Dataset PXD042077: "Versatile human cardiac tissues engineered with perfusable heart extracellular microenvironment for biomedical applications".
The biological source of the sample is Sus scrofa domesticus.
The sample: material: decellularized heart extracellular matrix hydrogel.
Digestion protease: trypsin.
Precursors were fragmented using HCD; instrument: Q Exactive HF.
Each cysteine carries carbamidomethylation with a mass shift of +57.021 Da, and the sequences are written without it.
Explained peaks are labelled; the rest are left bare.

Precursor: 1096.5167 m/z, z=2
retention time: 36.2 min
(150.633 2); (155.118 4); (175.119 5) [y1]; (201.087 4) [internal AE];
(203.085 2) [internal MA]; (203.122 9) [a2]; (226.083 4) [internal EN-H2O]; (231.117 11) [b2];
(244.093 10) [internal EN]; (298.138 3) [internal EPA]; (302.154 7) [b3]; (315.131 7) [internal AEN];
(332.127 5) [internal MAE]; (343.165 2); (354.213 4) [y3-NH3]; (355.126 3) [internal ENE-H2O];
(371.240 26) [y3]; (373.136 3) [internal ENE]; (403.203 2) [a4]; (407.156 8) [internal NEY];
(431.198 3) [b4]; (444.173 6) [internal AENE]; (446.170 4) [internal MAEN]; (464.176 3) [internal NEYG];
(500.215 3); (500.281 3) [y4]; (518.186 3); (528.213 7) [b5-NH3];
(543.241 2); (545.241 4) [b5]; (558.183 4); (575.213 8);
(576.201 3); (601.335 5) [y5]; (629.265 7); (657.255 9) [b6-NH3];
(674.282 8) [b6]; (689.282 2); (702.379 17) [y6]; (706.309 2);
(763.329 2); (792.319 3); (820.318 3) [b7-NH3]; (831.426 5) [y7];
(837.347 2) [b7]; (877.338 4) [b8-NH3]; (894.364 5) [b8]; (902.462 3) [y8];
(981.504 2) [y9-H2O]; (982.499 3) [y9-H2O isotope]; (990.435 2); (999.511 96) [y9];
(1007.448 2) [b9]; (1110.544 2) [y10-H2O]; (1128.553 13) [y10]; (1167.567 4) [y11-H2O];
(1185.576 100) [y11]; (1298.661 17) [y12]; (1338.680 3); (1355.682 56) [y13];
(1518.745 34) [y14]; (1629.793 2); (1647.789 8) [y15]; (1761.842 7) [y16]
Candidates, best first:
#1 VMAENEYGIGEPAETTEPVR (near certain)
Modified residues: none
Calculated mass: 2191.0103 Da
Precursor error: +3.9 ppm
Share of listed intensity explained: 91%
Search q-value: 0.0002
Order not shown by the fragments: V1-M2, P18-V19